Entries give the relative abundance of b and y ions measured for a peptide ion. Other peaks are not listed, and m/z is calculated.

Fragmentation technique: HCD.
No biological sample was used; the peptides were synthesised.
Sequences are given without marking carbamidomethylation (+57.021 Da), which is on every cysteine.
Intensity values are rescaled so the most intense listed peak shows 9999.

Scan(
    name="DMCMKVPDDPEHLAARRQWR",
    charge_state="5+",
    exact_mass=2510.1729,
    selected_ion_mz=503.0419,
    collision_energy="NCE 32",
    mz=[473.929, 582.964, 512.271, 710.389, 550.613, 175.119, 398.564, 407.105, 597.342, 615.987, 873.943, 528.812, 247.075, 472.270, 767.903, 825.416, 441.578, 661.863, 489.257, 538.146, 658.685, 765.309],
    RelativeIntensity=[9999, 6498, 2300, 1999, 1400, 1100, 1100, 1100, 900, 900, 700, 600, 400, 400, 400, 400, 300, 300, 200, 200, 200, 200],
    ann=["y11+++", "y14+++", "y12+++", "y11++", "y13+++", "y1", "y9+++", "b3", "y9++", "y15+++", "y14++", "y8++", "b2", "y7++", "y12++", "y13++", "y10+++", "y10++", "y3", "b4", "y16+++", "b6"]
)

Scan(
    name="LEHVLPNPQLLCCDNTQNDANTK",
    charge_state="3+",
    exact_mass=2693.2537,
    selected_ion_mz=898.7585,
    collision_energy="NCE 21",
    mz=[571.322, 514.780, 627.864, 592.345, 803.441, 720.778, 946.417, 1440.548, 662.310, 362.203, 1280.517, 707.879, 777.320, 790.369, 1051.965, 248.160, 433.241, 891.417, 1028.552, 1141.636, 479.261, 640.762, 1120.487, 1254.720, 1553.632, 548.267, 952.953, 1005.460, 1016.983, 787.895, 902.429, 833.862, 845.408, 147.113, 380.193, 1131.518, 1167.036, 1224.057, 450.751, 1074.004, 1108.507, 1414.751, 1666.716, 1274.581, 446.212, 503.233, 689.398, 1003.439, 402.224, 1158.041],
    RelativeIntensity=[9999, 5947, 5317, 5190, 4431, 3672, 3418, 3418, 2658, 2405, 2405, 2279, 2279, 2152, 2152, 2025, 1772, 1772, 1772, 1772, 1645, 1645, 1645, 1645, 1645, 1518, 1518, 1266, 1266, 1139, 1139, 1012, 1012, 886, 759, 759, 759, 759, 506, 506, 506, 506, 506, 380, 253, 253, 253, 253, 127, 127],
    ann=["b10++", "b9++", "b11++", "b5", "b7", "y12++", "y16++", "y12", "y6", "y3", "y11", "b12++", "y13++", "y7", "y18++", "y2", "y4", "y8", "b9", "b10", "b4", "y11++", "y10", "b11", "y13", "y5", "b16++", "y9", "b17++", "b13++", "b15++", "y14++", "b14++", "y1", "b3", "b19++", "b20++", "b21++", "b8++", "b18++", "y19++", "b12", "y14", "b22++", "y8++", "y9++", "b6", "y17++", "b7++", "y20++"]
)

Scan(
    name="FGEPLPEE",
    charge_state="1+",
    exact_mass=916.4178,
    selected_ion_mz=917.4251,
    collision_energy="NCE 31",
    mz=[374.156, 544.277, 584.293, 334.140, 431.193, 277.103, 205.097, 487.240, 148.060, 641.329, 770.357],
    RelativeIntensity=[9999, 1600, 1400, 1100, 1100, 700, 400, 300, 200, 200, 200],
    ann=["y3", "b5", "y5", "b3", "b4", "y2", "b2", "y4", "y1", "b6", "y7"]
)

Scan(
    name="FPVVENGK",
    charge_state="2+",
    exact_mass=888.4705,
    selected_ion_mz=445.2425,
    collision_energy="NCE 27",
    mz=[371.708, 645.357, 546.288, 742.409, 245.128, 447.220, 318.177, 344.197, 147.113, 204.134, 443.265],
    RelativeIntensity=[9999, 3401, 2800, 1800, 1100, 800, 500, 300, 200, 100, 100],
    ann=["y7++", "y6", "y5", "y7", "b2", "y4", "y3", "b3", "y1", "y2", "b4"]
)

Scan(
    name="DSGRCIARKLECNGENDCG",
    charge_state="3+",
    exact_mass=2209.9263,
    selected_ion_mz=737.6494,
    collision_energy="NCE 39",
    mz=[236.070, 643.835, 873.904, 930.926, 522.772, 809.383, 780.872, 988.439, 723.851, 916.442, 416.189, 458.725, 203.066, 760.341, 689.304, 579.314, 351.097, 576.219],
    RelativeIntensity=[9999, 6498, 4499, 3999, 2900, 2800, 2700, 2700, 2199, 2199, 1999, 1800, 1500, 1500, 1300, 1200, 1100, 1000],
    ann=["y2", "b11++", "b15++", "b16++", "b9++", "b14++", "b13++", "b17++", "b12++", "b8", "b4", "b8++", "b2", "b7", "b6", "b10++", "y3", "b5"]
)

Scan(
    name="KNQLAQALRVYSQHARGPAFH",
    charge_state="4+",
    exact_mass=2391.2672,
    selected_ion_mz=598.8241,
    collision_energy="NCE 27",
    mz=[156.077, 755.395, 746.407, 717.384, 637.003, 674.698, 697.384],
    RelativeIntensity=[9999, 9999, 8998, 3999, 1999, 1999, 1999],
    ann=["y1", "y7", "b20+++", "y19+++", "y17+++", "y18+++", "b19+++"]
)

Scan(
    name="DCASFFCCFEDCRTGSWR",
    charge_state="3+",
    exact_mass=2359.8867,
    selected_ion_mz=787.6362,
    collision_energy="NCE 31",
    mz=[1007.903, 890.853, 1043.422, 964.387, 817.319, 276.065, 461.719, 175.119, 347.102, 737.304, 922.431, 519.233, 606.299, 657.288, 434.134, 583.754, 505.252],
    RelativeIntensity=[9999, 8398, 8398, 5400, 4899, 3798, 3501, 1600, 1500, 1400, 1400, 600, 600, 500, 400, 400, 300],
    ann=["y15++", "y13++", "y16++", "y14++", "y12++", "b2", "y7++", "y1", "b3", "y11++", "y7", "y8++", "y5", "y10++", "b4", "y9++", "y4"]
)

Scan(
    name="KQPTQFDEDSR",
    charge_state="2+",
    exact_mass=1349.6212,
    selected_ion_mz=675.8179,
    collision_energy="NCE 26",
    mz=[1094.475, 262.151, 547.741, 1089.485, 257.161, 611.770, 506.221, 768.316, 621.247, 1222.533, 845.415, 896.374, 997.422, 377.178, 499.215, 583.320],
    RelativeIntensity=[9999, 3999, 2099, 1899, 1600, 1400, 700, 700, 500, 400, 300, 300, 300, 200, 100, 100],
    ann=["y9", "y2", "y9++", "b9", "b2", "y10++", "y4", "y6", "y5", "y10", "b7", "y7", "y8", "y3", "y8++", "b5"]
)

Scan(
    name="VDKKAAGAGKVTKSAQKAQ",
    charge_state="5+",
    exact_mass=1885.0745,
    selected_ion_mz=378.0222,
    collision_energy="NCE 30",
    mz=[431.243, 514.298, 632.336, 515.302, 215.103, 425.246, 346.208, 480.777, 463.775, 380.719, 474.267, 545.304, 637.365, 147.076, 448.925, 573.336, 382.559, 371.216, 472.604, 513.309, 760.431, 672.883, 861.479, 218.114, 544.825, 608.854, 399.727, 471.293, 708.402, 542.330, 670.388, 798.447, 960.547, 254.149, 316.672],
    RelativeIntensity=[9999, 8622, 8446, 7758, 7587, 7587, 6894, 5688, 5517, 4826, 4826, 4482, 4482, 4138, 3964, 3620, 3103, 2932, 2759, 2585, 2585, 2241, 2241, 2069, 2069, 1897, 1723, 1723, 1723, 1551, 1207, 1034, 862, 690, 690],
    ann=["y8++", "b16+++", "y6", "y16+++", "b2", "y13+++", "y3", "y9++", "b10++", "y7++", "y4", "y5", "y13++", "y1", "y14+++", "y11++", "y11+++", "b8++", "y15+++", "b11++", "y7", "y14++", "y8", "y2", "y10++", "y12++", "b9++", "b4", "y15++", "b5", "b7", "b9", "y9", "y7+++", "y6++"]
)

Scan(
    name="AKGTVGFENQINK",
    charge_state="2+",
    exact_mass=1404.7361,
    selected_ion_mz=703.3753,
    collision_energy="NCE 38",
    mz=[261.156, 949.474, 200.139, 147.113, 616.341, 374.240, 1206.611, 1048.542, 745.384, 502.298, 257.161, 892.452, 457.277, 904.452, 1032.511, 358.208, 790.409, 661.367, 667.857, 1149.590, 514.298, 452.730, 1145.595, 516.759],
    RelativeIntensity=[9999, 5898, 5000, 3000, 2900, 2600, 2600, 1899, 1700, 1500, 1200, 1200, 1100, 1100, 1100, 1000, 1000, 900, 600, 500, 300, 200, 200, 100],
    ann=["y2", "y8", "b2", "y1", "y5", "y3", "y11", "y9", "y6", "y4", "b3", "y7", "b5", "b9", "b10", "b4", "b8", "b7", "y12++", "y10", "b6", "b9++", "b11", "b10++"]
)

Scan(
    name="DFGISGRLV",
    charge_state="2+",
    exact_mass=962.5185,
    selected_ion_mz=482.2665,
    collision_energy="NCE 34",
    mz=[531.325, 701.430, 320.124, 263.103, 444.293, 644.409, 231.170, 433.208],
    RelativeIntensity=[9999, 8598, 4499, 3401, 1600, 1400, 200, 100],
    ann=["y5", "y7", "b3", "b2", "y4", "y6", "y2", "b4"]
)